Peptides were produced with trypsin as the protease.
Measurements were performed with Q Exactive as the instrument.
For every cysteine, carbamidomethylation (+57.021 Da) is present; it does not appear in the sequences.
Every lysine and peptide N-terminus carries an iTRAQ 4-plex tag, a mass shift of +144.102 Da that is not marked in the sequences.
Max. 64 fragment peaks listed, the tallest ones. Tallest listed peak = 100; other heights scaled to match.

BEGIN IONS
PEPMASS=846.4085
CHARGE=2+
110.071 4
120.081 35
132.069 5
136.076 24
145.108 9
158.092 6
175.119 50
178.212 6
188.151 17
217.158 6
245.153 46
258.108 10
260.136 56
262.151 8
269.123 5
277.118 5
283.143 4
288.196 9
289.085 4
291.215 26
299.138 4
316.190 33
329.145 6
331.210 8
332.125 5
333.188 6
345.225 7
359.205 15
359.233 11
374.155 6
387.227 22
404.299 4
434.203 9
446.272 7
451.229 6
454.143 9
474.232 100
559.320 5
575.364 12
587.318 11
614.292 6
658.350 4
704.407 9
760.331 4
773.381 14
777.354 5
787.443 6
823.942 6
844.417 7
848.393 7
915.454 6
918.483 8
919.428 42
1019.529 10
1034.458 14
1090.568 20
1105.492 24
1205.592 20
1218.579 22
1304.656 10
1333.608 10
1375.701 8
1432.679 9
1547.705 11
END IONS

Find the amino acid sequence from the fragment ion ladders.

Precursor (2+) at m/z 846.4085: neutral mass 1690.802 Da.

In the y series, reading runs from the C-terminus and begins at water plus a proton (19.018):
y1 175.119: +156.101 = R
y3 451.229: +276.110 = a gap (could be E + F, in either order)
y4 614.292: +163.063 = Y
y5 777.354: +163.062 = Y
y6 848.393: +71.039 = A
y7 919.428: +71.035 = A
y8 1034.458: +115.030 = D
y9 1105.492: +71.034 = A
y10 1218.579: +113.087 = L/I
y11 1333.608: +115.029 = D
y12 1432.679: +99.071 = V
From the final y ion to the full peptide (MH+): 259.13 = D with the terminal +144.10

b ions in order from the N-terminus, measured from a proton (1.007):
b1 260.136: +259.129 = D with the terminal +144.10
b2 359.205: +99.069 = V
b3 474.232: +115.027 = D
b4 587.318: +113.086 = L/I
b5 658.350: +71.032 = A
b6 773.381: +115.031 = D
b7 844.417: +71.036 = A
b8 915.454: +71.037 = A

Putting the steps together: DVDLADAAYY[276.110]R. This is not a full sequence. Each L may be isoleucine.

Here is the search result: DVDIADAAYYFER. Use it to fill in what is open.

276.110: FE, 276.111 by calculation
Its calculated mass is 1690.796 Da, and the precursor gives 1690.802.

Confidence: 0.99
Annotation: 120.08 = immonium F, 136.08 = immonium Y, 145.11 = whole tag, 158.09 = y1-NH3, 175.12 = y1, 258.11 = internal ADA, 260.14 = b1, 277.12 = internal FE, 329.15 = internal ADAA, 331.21 = a2, 359.21 = b2, 434.20 = y3-NH3, 451.23 = y3, 474.23 = b3, 559.32 = a4, 587.32 = b4, 614.29 = y4, 658.35 = b5, 760.33 = y5-NH3, 773.38 = b6, 777.35 = y5, 844.42 = b7, 848.39 = y6, 915.45 = b8, 919.43 = y7, 1034.46 = y8, 1105.49 = y9, 1218.58 = y10, 1333.61 = y11, 1432.68 = y12